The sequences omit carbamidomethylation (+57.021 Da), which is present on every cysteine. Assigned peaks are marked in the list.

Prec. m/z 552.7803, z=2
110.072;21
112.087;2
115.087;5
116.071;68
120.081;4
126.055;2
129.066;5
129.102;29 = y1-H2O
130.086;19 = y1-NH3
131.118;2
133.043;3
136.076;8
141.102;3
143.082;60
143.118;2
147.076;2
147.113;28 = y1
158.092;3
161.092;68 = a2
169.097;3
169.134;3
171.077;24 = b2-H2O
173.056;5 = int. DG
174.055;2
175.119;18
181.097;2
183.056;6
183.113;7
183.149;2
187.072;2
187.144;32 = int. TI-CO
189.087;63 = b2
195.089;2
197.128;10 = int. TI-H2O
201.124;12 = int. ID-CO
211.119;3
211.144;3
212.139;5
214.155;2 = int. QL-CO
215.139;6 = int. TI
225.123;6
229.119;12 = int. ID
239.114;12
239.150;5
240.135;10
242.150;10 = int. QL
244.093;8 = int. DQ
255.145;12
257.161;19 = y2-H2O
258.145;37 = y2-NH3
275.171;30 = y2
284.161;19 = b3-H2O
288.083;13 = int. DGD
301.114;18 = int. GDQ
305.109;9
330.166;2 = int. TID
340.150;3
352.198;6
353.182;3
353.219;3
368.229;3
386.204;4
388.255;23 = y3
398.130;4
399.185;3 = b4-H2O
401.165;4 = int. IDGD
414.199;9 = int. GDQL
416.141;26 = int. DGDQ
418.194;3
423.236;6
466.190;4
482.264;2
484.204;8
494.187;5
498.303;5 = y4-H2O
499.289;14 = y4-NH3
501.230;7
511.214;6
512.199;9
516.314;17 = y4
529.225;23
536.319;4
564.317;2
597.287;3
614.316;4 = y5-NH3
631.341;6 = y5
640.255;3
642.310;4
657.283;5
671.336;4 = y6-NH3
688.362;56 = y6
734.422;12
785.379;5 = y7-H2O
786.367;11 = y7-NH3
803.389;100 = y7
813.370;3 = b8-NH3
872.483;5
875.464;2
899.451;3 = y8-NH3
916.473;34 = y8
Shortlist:
1) STIDGDQLQK (confidence 99%)
Molecular formula: C45H77N13O19 | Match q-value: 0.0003

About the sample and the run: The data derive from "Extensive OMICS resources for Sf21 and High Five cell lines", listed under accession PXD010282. Species in the dataset: Spodoptera frugiperda and Trichoplusia ni. Conditions of this sample: strain: Sf21; material: cells; extract: tryptic peptides, high pH reversed-phase prefractionated; method: MaxQuant Andromeda peak list, HCD FTMS. The digest was prepared with trypsin. Fragment peaks have been charge-reduced to 1+ wherever their charge could be determined.